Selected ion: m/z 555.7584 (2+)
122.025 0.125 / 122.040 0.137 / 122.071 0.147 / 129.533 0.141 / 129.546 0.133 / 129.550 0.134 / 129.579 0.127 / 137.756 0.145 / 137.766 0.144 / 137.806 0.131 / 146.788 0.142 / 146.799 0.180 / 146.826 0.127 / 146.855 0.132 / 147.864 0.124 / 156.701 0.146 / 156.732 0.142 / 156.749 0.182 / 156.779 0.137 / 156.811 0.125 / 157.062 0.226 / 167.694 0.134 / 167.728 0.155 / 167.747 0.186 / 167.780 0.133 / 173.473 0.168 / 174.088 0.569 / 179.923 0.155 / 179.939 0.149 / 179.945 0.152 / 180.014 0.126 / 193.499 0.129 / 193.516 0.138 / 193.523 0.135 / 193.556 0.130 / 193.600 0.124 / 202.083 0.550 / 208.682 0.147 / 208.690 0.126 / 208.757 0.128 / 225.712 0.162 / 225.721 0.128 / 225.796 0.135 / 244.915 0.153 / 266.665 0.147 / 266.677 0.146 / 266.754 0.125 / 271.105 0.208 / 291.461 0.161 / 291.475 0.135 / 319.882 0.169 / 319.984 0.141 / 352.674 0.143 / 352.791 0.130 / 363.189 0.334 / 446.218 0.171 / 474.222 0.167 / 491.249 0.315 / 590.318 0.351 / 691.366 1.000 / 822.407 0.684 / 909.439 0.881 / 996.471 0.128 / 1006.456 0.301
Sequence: NSSMTVQSEK (99%)
Modified residues: none; Molecular formula: C43H75N13O19S; Matched intensity: 41%; Cleavages seen: 7 of 9; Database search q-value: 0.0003; Taxon: Kuenenia stuttgartiensis; Observed mass: 1109.502 Da; Stretches of unproven order: S8-K10
What each peak is: 363.189 -> y_3 +SEK | 491.249 -> y_4 +Q | 590.318 -> y_5 +V | 691.366 -> y_6 +T | 822.407 -> y_7 +M | 909.439 -> y_8 +S | 996.471 -> y_9 +S | 202.083 -> b_2 +NS | 474.222 -> y_4-NH3 | 446.218 -> y_8-H2O++ | 271.105 -> b_3-H2O | 174.088 -> a_2

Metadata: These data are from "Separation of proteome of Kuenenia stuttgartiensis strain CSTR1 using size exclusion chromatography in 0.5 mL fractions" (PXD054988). Material from Candidatus Kuenenia stuttgartensis was analysed. Experimental condition: run type: fraction series; strain: CSTR1; material: cell extract; extract: size exclusion fraction F3 (0.5 mL); fraction: F3. Proteolysis: trypsin. Run on Orbitrap Fusion, fragmented with HCD.